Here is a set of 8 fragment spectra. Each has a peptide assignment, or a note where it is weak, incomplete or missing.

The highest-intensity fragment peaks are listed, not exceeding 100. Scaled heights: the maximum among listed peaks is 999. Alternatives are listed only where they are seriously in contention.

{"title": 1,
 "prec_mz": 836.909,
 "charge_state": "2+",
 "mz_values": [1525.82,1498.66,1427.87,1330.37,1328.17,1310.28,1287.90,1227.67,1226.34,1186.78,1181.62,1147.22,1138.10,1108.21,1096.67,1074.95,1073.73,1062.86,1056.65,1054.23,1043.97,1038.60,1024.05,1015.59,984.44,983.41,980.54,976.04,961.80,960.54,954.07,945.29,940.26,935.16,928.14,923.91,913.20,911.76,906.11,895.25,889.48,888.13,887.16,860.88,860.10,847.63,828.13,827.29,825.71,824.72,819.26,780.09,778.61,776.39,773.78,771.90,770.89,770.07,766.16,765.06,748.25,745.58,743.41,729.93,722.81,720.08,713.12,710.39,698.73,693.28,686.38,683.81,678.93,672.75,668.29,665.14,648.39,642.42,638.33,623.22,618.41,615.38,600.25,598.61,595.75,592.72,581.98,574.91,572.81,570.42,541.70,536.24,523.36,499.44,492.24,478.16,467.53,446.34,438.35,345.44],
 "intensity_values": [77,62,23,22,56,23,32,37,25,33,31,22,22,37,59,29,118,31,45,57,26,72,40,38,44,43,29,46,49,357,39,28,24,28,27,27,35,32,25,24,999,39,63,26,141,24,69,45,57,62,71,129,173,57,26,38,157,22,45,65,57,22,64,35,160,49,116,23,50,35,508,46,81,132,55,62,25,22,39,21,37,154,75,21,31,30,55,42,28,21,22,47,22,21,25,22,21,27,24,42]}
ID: M[+15.9949]AS[+79.9663]TLLAPTQAFVAR (0.85) / M[+15.9949]AST[+79.9663]LLAPTQAFVAR (0.15)
The fragments leave the site open.
Fragment ions for the leading candidate: y4 (492.24), b5 (600.25), b6-H3PO4 (615.38), y13-H3PO4²⁺ (678.93), b7-H3PO4 (686.38), b6 (713.12), y8 (889.48), y9 (960.54), y10-NH3 (1056.65), y10 (1073.73), b11 (1181.62), y11 (1186.78), b14 (1498.66), y14 (1525.82)

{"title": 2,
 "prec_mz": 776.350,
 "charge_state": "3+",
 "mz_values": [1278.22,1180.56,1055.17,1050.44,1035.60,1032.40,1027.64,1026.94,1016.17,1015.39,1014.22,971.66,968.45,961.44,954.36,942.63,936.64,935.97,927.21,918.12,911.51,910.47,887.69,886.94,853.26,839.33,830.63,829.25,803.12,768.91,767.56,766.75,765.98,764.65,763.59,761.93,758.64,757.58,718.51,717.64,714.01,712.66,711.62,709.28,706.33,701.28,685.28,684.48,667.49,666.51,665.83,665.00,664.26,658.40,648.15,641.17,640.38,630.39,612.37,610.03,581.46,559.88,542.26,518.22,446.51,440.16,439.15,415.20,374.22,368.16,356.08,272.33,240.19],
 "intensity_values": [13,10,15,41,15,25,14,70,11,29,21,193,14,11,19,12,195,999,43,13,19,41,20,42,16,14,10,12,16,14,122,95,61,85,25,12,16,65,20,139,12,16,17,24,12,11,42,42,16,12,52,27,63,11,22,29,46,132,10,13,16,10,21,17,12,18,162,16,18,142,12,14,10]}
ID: EQQAPNESLAPM[+15.9949]SVHPPS[+79.9663]PSK (0.75) / EQQAPNESLAPM[+15.9949]SVHPPSPS[+79.9663]K (0.15) / EQQAPNESLAPM[+15.9949]S[+79.9663]VHPPSPSK (0.05)
The fragments leave the site open.
Fragment ions for the leading candidate: b3-H2O (368.16), b4-H2O (439.15), b4-H2O 13C (440.16), y11²⁺ (630.39), a6 (640.38), y12²⁺ (665.83), y14²⁺ (765.98), y17-H3PO4²⁺ (886.94), y8-H2O (910.47), y8-H2O 13C (911.51), y17²⁺ (935.97), y18²⁺ (971.66), y9 (1015.39)

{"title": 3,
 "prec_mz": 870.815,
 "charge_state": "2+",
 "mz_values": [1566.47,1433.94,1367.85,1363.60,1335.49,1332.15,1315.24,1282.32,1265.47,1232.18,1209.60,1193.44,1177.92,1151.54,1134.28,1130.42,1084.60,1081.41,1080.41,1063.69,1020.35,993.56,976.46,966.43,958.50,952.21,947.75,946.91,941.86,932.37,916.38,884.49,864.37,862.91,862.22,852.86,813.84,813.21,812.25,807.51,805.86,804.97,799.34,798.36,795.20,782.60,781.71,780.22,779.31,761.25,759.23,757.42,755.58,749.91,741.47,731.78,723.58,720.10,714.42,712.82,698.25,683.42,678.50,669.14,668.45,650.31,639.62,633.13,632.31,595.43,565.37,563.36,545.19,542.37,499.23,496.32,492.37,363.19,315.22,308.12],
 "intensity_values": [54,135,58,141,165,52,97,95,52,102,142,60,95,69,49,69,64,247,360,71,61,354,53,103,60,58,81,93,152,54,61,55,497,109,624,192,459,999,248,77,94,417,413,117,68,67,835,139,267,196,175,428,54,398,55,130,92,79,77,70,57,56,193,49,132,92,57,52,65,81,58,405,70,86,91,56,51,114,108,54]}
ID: SGYGS[+79.9663]ESEGEDAETSR (0.95)
Fragment ions: b3 (308.12), y3 (363.19), y4 (492.37), y5 or b6-H3PO4 (563.36), b7-H3PO4 (650.31), y13-H3PO4²⁺ (668.45), y6 (678.50), y14-H3PO4²⁺ (749.91), b8-H3PO4 (779.31), b8-H3PO4 13C (780.22), y7 (807.51), prec-H2O²⁺ (862.22), y8 (864.37), b9-H2O (916.38), y9-NH3 (976.46), y9 (993.56), y10 (1080.41), y10 13C (1081.41), b12-H3PO4 (1151.54), y11 (1209.60), y13-H3PO4 (1335.49), b15 (1566.47)

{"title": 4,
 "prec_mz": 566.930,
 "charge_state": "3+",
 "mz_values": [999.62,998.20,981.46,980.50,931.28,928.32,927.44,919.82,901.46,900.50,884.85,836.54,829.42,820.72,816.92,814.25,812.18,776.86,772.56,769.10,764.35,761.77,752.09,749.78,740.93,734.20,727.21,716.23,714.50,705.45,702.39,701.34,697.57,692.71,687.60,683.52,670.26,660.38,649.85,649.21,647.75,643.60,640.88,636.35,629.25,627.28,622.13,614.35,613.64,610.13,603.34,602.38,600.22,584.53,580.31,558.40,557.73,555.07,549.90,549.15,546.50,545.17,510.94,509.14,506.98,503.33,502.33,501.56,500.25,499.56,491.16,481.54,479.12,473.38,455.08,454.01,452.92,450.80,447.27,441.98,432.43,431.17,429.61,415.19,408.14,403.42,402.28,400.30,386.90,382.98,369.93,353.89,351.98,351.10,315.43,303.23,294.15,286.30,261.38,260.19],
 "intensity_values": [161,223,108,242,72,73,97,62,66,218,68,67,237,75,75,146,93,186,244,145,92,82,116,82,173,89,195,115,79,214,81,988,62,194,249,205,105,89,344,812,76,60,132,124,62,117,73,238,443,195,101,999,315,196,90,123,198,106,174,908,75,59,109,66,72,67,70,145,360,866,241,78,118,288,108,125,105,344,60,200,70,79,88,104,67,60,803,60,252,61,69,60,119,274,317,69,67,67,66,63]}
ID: SLAGS[+79.9663]M[+15.9949]GNLAVEASPAK (0.65) / S[+79.9663]LAGSM[+15.9949]GNLAVEASPAK (0.30)
The fragments leave the site open.
Fragment ions for the leading candidate: y3 (315.43), y8²⁺ (386.90), y4 (402.28), y4 13C (403.42), b10-H3PO4²⁺ (450.80), y5 (473.38), b6-H3PO4 (545.17), b11²⁺ (549.15), b13-H3PO4²⁺ (600.22), y6 or y12²⁺ (602.38), b12²⁺ (613.64), b13²⁺ (649.21), b15-H3PO4²⁺ or b14²⁺ (692.71), y7 (701.34), y7 13C (702.39), y14²⁺ (714.50), y8 (772.56), b16²⁺ (776.86), b8 (814.25), b9-H3PO4 (829.42), b10-H3PO4 (900.50), b10-H3PO4 13C (901.46), b9 (927.44), b9 13C (928.32), y10 (999.62)

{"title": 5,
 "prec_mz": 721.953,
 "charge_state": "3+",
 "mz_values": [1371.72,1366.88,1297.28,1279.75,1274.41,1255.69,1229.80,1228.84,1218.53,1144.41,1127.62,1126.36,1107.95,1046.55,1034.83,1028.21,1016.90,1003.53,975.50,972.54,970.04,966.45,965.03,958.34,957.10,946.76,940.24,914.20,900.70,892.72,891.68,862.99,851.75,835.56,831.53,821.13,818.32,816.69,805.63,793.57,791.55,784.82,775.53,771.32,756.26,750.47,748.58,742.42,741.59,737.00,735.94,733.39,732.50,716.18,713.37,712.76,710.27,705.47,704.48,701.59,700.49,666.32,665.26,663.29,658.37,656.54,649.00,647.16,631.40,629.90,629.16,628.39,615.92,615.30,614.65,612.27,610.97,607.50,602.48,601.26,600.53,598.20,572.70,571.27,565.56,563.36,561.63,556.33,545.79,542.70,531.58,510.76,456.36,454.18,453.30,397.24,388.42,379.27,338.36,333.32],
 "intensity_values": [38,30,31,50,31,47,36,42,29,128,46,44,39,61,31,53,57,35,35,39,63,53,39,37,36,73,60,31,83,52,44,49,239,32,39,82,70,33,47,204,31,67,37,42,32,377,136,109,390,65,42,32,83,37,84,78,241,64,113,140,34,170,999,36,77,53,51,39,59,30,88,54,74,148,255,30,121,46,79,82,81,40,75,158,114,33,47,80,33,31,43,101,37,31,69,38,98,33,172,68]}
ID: GS[+79.9663]SAGDNSSDSVNLQPDDYR (0.50) / GSS[+79.9663]AGDNSSDSVNLQPDDYR (0.45)
The fragments leave the site open.
Fragment ions for the leading candidate: y2 (338.36), y3 (453.30), y8²⁺ (510.76), b7-H3PO4 (571.27), b8-H3PO4 (658.37), y5 (665.26), y5 13C (666.32), b15-H3PO4²⁺ (701.59), b15-H2O²⁺ (741.59), y13²⁺ (748.58), b15²⁺ (750.47), b8 (756.26), y6 (793.57), y14²⁺ (805.63), y15²⁺ (862.99), b10 (958.34), b12-H3PO4 (1046.55), b12 (1144.41), b14 (1371.72)

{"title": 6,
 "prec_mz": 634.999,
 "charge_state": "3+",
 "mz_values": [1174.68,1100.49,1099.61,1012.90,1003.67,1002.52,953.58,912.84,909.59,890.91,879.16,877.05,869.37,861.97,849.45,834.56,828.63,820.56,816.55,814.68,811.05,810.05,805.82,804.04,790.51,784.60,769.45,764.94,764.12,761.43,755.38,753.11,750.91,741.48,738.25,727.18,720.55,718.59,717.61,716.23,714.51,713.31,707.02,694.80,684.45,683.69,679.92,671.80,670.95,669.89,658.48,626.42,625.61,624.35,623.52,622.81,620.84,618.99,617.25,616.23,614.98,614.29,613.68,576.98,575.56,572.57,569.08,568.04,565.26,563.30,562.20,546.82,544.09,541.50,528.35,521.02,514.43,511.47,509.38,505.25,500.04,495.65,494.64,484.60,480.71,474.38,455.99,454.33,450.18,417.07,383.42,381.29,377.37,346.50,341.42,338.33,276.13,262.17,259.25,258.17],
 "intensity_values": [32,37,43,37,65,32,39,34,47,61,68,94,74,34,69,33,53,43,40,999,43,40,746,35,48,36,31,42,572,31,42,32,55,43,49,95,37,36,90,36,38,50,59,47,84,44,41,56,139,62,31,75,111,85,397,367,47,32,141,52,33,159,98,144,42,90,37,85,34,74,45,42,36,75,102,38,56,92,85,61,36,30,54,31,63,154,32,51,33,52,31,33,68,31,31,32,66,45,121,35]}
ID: M[+15.9949]QTGELKPGEVQDLLTK (0.99)
Fragment ions: b2 (276.13), y4 (474.38), b5 (563.30), y11²⁺ (614.29), y12²⁺ (670.95), y6 (717.61), y6 13C (718.59), y14²⁺ (764.12), y15²⁺ (814.68), y7 (816.55), y9 (1002.52), y10 (1099.61), y10 13C (1100.49)

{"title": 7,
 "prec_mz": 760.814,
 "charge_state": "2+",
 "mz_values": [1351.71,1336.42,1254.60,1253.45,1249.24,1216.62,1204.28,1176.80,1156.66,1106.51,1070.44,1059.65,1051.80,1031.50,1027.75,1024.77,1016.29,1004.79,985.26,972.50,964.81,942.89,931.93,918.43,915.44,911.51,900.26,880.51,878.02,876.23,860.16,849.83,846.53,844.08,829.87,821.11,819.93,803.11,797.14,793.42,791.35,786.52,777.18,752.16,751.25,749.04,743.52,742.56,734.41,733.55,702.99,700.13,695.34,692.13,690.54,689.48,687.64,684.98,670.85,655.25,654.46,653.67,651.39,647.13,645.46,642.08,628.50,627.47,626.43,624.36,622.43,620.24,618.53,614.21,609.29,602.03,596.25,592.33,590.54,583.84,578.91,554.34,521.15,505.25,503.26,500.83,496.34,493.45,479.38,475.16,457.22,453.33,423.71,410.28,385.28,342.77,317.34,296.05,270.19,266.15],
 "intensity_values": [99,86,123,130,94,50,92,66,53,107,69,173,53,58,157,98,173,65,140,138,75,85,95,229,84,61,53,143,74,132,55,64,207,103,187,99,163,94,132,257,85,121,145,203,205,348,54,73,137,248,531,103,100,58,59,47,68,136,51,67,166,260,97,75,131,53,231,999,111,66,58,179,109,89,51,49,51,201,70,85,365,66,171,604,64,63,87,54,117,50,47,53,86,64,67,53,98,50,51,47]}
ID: VS[+79.9663]PSGS[+79.9663]ILDGMAAR (0.95)
Fragment ions: b3-H3PO4 (266.15), y3 (317.34), b5-H3PO4 (410.28), y8²⁺ (423.71), y5 (505.25), y12-H3PO4²⁺ (578.91), y6 (620.24), y12²⁺ (627.47), a6 (647.13), y7 (733.55), y7 13C (734.41), y8 (846.53), y9-H3PO4 (915.44), b9-H3PO4 (918.43), y10-H3PO4 (972.50), b9 (1016.29), y11-H3PO4 (1059.65), y10 (1070.44), b11-H3PO4 (1106.51), y12-H3PO4 (1156.66), b11 (1204.28)

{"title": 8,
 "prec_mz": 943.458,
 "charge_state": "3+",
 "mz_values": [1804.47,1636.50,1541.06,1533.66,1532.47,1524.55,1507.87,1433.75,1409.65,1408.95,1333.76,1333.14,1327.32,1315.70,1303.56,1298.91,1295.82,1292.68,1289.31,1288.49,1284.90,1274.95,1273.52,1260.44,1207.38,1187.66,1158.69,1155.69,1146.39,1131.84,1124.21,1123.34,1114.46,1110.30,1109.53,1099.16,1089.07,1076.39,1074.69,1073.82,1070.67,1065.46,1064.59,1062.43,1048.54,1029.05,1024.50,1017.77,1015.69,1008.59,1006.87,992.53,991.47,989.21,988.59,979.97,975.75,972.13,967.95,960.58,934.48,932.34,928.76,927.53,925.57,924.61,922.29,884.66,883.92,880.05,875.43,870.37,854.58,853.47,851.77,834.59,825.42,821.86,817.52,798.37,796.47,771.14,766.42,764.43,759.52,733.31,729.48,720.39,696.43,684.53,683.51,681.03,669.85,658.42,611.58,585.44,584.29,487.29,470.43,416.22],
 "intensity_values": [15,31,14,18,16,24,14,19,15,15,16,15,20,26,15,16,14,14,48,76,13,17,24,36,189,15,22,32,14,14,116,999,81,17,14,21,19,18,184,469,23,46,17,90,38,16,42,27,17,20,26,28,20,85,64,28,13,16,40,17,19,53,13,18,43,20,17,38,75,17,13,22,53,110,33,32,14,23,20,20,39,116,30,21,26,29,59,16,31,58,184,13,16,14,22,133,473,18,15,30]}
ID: AAS[+79.9663]PGRIEEAPEPGLSDFAGLVPAPSGR (0.99)
Fragment ions: y4 (416.22), y6 (584.29), y6 13C (585.44), y7 (683.51), y7 13C (684.53), b15-H3PO4²⁺ (729.48), b7 (733.31), b8-H3PO4 (764.43), y16²⁺ (771.14), y8 (796.47), b16²⁺ (821.86), y9 (853.47), y9 13C (854.58), b17-H2O²⁺ (870.37), y18²⁺ (883.92), b20-H3PO4²⁺ (967.95), b19²⁺ (988.59), b21-H3PO4²⁺ (1024.50), y21²⁺ (1048.54), b10 (1062.43), b21²⁺ (1073.82), b22-NH3²⁺ or b22-H2O²⁺ (1114.46), b22²⁺ (1123.34), b24²⁺ (1207.38), y13 (1273.52), b12 (1288.49), b12 13C (1289.31)

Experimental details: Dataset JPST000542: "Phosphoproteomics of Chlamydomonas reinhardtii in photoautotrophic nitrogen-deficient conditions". Proteins were cut into peptides with trypsin. Acquisition instrument: LTQ Orbitrap. Expect fragment mass errors of up to 0.5 m/z.